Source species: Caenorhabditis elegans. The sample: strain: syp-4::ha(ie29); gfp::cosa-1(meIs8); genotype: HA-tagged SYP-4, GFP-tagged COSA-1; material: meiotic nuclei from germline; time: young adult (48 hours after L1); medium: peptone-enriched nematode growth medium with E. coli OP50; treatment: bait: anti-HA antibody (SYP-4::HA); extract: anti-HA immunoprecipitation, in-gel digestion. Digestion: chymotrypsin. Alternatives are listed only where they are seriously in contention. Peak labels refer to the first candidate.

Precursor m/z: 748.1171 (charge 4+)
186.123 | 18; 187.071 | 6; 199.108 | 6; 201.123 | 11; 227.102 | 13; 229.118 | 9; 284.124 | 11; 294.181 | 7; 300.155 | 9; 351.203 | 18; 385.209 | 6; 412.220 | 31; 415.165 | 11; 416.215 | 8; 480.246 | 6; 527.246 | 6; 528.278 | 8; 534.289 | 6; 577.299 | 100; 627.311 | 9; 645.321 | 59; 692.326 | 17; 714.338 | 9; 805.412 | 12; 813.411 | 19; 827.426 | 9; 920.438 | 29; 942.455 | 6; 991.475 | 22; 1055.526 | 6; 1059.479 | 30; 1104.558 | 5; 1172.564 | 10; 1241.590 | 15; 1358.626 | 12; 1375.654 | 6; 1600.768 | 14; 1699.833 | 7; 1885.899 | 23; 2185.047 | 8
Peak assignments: 294.181 y2; 351.203 y3; 480.246 y4; 577.299 y5; 692.326 y6; 805.412 y7; 920.438 y8; 991.475 y9; 1104.558 y10; 416.215 b4; 645.321 b6; 813.411 b8; 1059.479 b10; 1172.564 b11; 1358.626 b13; 1600.768 b15; 1699.833 b16; 1885.899 b18; 2185.047 b21; 627.311 b6-H2O; 186.123 GK internal; 187.071 GE internal; 199.108 PE-CO internal; 201.123 DL-CO internal; 227.102 PE internal; 229.118 DL internal; 284.124 PEG internal; 300.155 LGE internal; 412.220 PEGK internal; 415.165 PAMD internal
Peptide candidates:
1) KATDTQPAMDLGEKNVGELADLDPEGKF	firm, 99%
Modifications: none | Theoretical neutral mass: 2988.4386 Da | Bond coverage: 17 of 27